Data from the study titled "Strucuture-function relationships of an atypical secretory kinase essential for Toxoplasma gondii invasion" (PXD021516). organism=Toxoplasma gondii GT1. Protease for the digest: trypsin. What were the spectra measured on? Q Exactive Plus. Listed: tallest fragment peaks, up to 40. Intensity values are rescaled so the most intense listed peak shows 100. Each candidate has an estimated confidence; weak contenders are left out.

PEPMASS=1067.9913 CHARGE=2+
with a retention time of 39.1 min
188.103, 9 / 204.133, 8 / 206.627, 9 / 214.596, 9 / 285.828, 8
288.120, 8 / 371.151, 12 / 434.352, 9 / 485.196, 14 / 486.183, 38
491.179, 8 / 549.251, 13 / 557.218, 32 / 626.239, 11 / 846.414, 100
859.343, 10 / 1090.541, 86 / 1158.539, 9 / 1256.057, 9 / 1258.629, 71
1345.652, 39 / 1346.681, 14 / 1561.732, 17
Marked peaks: y2 +GK (204.13) | y5 +SEE (549.25) | y8 +PSL (846.41) | y10 +PF (1090.54) | y12 +PA (1258.63) | y13 +S (1345.65) | y15 +SE (1561.73) | b4-NH3 (371.15) | b5-H2O (485.20) | b5-NH3 (486.18) | b6-NH3 (557.22) | b9-H2O (859.34) | a2 (188.10) | TAD internal (288.12)
Proposed sequence: QSTADASESPAPFPSLSEEGK (0.90)
Modified residues: none | Elemental formula: C90H139N23O37 | Cleavages seen: 7 of 20 | Precursor neutral mass: 2133.968 Da